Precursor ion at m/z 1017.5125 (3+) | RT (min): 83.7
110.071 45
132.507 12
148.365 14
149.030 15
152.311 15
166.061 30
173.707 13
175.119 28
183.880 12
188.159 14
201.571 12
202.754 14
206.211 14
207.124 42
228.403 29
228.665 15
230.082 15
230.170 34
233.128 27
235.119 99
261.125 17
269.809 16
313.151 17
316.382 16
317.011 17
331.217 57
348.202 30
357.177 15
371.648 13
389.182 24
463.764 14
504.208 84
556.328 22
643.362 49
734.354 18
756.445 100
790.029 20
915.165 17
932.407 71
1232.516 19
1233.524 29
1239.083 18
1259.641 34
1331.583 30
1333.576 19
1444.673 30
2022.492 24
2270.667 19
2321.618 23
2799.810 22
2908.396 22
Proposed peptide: [TMT6plex]-TPQSLPYQDLPHLVNADGQYLFC[Methylthio]R
Estimated probability: 0.90
Runners-up: none
Formula: C134[13C]4H209N34[15N]O39S2
Calculated monoisotopic mass: 3049.4993 Da
Precursor error: +5.4 ppm
Matched intensity: 50%
Cleavages seen: 10 of 23
Protein match: Monoglyceride lipase (A0A5F9CM44)
Position in protein: 10-33
Protein's organism: Oryctolagus cuniculus
Neutral mass: 3049.516 Da
Order not fixed by the main ion series: P2-Q3, P6-D9, L10-H12, N15-D17, G18-C23
Assignments:
- 175.119: y1
- 932.407: y7
- 1232.516: y10
- 1331.583: y11
- 1444.673: y12
- 331.217: b1
- 556.328: b3
- 643.362: b4
- 756.445: b5
- 1259.641: b9
- 1239.083: y21-18(2+)
- 313.151: int PQS
- 348.202: int LPH
- 357.177: int QDL
- 389.182: int PYQ
- 504.208: int PYQD
- 110.071: Imm-H
- 230.170: tag ion

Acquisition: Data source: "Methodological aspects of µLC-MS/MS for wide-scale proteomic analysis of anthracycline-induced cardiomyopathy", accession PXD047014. Sample species: Oryctolagus cuniculus. The study tests whether microflow LC-MS/MS can replace nanoflow LC-MS/MS for deep TMT-based proteomics, applied to rabbit left ventricular myocardium from severe daunorubicin-induced cardiomyopathy. Three daunorubicin-treated and three saline control rabbits were TMT-labelled, pooled, and analysed after 1D or 2D (high-pH fractionation) separation. Sample details: strain: New Zealand White; material: left ventricular myocardium; tmt channels: daunorubicin-treated and saline control, 3 animals each. Proteolytic enzyme: trypsin. Spectra were acquired by HCD fragmentation; the instrument was Q Exactive.